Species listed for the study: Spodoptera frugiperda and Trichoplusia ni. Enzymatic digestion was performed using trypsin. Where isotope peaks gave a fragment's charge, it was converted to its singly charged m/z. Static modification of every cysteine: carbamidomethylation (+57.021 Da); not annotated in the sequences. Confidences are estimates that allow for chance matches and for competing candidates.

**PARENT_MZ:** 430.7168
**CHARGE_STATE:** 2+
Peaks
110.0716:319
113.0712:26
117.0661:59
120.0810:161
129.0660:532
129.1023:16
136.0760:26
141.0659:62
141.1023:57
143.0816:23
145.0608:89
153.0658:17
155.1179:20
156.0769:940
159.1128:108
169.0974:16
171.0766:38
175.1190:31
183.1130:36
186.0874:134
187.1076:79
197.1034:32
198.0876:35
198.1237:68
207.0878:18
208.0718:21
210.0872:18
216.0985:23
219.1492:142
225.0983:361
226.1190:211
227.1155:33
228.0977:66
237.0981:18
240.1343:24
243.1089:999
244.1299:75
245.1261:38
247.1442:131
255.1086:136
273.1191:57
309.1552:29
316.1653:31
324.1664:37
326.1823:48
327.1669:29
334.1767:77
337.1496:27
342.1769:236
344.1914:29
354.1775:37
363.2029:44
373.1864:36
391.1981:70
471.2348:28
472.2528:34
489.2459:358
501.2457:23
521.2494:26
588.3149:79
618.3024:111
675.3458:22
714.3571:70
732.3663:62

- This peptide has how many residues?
  9 residues.

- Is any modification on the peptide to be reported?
  No, none.

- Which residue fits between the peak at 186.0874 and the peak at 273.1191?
  gap=87.0317; residue=serine (S); residue mass=87.0320

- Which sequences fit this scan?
  GAGSVFVSH 99%

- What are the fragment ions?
  110.0716 [imm. H] | 117.0661 [int(GS-CO)] | 120.0810 [imm. F] | 129.0660 [b(2)] | 145.0608 [int(GS)] | 156.0769 [y(1)] | 159.1128 [int(SV-CO)] | 169.0974 [int(SV-H2O)] | 186.0874 [b(3)] | 187.1076 [int(SV)] | 198.0876 [int(AGS-H2O)] | 216.0985 [int(AGS)] | 219.1492 [int(VF-CO)] | 225.0983 [y(2)-H2O] | 226.1190 [int(GSV-H2O)] | 243.1089 [y(2)] | 244.1299 [int(GSV)] | 245.1261 [y(4)++] | 247.1442 [int(VF)] | 255.1086 [b(4)-H2O] | 273.1191 [b(4)] | 316.1653 [int(SVF-H2O)] | 324.1664 [y(3)-H2O] | 334.1767 [int(SVF)] | 342.1769 [y(3)] | 354.1775 [b(5)-H2O] | 391.1981 [int(GSVF)] | 471.2348 [y(4)-H2O] | 489.2459 [y(4)] | 501.2457 [b(6)-H2O] | 588.3149 [y(5)] | 675.3458 [y(6)] | 714.3571 [y(7)-H2O] | 732.3663 [y(7)]

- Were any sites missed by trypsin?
  Count: 0.

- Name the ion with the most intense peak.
  You are looking at y(2) at m/z 243.1089, which corresponds to the last 2 residues (SH), charge 1+.